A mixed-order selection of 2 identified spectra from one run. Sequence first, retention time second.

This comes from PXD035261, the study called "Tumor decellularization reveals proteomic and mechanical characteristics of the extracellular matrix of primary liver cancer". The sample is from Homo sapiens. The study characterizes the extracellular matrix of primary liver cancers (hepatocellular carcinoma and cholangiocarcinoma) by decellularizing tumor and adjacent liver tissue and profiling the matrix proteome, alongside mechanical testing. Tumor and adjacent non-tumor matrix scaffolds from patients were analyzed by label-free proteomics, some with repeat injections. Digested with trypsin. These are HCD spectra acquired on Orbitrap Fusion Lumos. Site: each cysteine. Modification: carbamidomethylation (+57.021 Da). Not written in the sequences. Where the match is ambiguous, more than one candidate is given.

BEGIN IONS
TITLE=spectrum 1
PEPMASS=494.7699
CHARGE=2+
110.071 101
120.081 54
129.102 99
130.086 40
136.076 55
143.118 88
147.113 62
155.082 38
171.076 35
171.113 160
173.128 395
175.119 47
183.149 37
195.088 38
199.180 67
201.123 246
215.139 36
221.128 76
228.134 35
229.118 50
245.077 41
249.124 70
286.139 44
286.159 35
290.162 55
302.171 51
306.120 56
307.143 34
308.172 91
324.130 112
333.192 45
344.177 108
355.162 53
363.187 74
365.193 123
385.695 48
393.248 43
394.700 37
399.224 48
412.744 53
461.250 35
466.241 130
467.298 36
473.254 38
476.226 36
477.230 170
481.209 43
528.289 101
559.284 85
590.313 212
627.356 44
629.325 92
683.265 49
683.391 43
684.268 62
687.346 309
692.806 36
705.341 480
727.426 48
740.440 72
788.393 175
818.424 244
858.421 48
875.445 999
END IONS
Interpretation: IGIDINSEK (prob. 99%)
Identified fragments:
875.45 → y8+
705.34 → y6+
818.42 → y7+
590.31 → y5+
477.23 → y4+
171.11 → b2+
129.10 → y1-H2O+
143.12 → a2+
363.19 → y3+
147.11 → y1+
399.22 → b4+
858.42 → y8-NH3+
286.14 → internal GID
130.09 → y1-NH3+
Recorded at 33.0 min

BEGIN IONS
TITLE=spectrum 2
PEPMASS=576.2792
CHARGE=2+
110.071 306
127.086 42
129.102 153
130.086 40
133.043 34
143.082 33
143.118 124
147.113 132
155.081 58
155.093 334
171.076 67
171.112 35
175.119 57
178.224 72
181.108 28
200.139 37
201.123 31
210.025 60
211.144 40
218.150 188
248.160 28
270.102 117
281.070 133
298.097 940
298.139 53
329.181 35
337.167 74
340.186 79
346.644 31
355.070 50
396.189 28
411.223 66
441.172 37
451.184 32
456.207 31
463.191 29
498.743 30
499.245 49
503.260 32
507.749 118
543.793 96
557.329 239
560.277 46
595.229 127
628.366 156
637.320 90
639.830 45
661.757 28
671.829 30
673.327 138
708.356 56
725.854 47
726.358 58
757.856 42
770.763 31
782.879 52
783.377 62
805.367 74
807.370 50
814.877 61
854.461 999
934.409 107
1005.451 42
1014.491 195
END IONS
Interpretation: HCPEAPLEAK (prob. 99%)
Identified fragments:
854.46 → y8+
298.10 → b2+
110.07 → H immonium
557.33 → y5+
1014.49 → y9+
218.15 → y2+
628.37 → y6+
129.10 → y1-H2O+
147.11 → y1+
595.23 → b5+
507.75 → y9++
270.10 → a2+
934.41 → b8+
637.32 → internal PEAPLE
340.19 → internal PLE
805.37 → b7+
411.22 → internal EAPL
298.14 → internal PEA
1005.45 → b9+
130.09 → y1-NH3+
211.14 → internal PL
200.14 → y2-H2O+
329.18 → y3-H2O+
133.04 → C(cam) immonium
201.12 → y2-NH3+
346.64 → b6++
498.74 → y9-H2O++
Recorded at 22.9 min